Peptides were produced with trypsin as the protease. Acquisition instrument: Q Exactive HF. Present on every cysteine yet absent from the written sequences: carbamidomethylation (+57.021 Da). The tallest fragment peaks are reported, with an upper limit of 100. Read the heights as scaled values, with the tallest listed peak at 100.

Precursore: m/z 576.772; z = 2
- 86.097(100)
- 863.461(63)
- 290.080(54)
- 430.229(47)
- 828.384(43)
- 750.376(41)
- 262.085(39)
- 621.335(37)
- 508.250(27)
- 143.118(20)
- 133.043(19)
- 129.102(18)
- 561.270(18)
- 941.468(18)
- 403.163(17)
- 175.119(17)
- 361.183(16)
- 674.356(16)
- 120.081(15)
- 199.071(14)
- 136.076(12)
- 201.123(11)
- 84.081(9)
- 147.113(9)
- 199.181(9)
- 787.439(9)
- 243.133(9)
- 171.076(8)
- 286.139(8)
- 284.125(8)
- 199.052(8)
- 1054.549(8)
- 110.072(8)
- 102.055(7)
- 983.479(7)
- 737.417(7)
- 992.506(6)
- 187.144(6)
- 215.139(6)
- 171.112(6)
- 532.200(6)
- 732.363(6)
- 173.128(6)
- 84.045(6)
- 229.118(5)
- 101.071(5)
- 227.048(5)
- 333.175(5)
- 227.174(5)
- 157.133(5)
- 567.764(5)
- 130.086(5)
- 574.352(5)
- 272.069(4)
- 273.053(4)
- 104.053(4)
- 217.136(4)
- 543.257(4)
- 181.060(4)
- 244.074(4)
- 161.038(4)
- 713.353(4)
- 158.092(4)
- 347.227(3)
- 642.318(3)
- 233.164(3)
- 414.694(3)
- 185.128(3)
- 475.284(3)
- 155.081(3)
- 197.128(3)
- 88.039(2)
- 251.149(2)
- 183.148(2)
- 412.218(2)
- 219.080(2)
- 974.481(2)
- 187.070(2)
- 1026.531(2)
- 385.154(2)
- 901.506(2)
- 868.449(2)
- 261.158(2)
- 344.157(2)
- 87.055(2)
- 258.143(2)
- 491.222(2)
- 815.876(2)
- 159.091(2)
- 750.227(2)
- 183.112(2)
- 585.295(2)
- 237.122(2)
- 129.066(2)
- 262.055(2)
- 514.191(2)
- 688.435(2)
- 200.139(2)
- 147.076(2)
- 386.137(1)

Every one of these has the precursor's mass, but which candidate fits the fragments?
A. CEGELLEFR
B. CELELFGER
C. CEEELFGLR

B
How many b and y ions match? 4 for A, 9 for B and 4 for C.

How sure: 99%
What each peak is:
mz,ion
84.045,imm E-H2O
86.097,imm L/I
102.055,imm E
120.081,imm F
133.043,a_1
158.092,y_1-NH3
175.119,y_1
187.070,GE internal
215.139,EL-CO internal
233.164,LF-CO internal
243.133,EL internal
261.158,LF internal
262.085,a_2
272.069,b_2-H2O
290.080,b_2
344.157,y_3-NH3
361.183,y_3
385.154,b_3-H2O
403.163,b_3
491.222,y_4-NH3
508.250,y_4
514.191,b_4-H2O
567.764,parent-H2O^2+
621.335,y_5
732.363,y_6-H2O
750.376,y_6
863.461,y_7
992.506,y_8
Probably co-isolated: ALRDEGADLLIMPGEK (3+, m/z 576.64): y_1 147.113, b_2 185.128, y_3 333.175, y_4 430.229, y_5 561.270, b_5 585.295, b_6 642.318, y_6 674.356, b_7 713.353, y_7 787.439, b_8 828.384, b_9 941.468, b_10 1054.549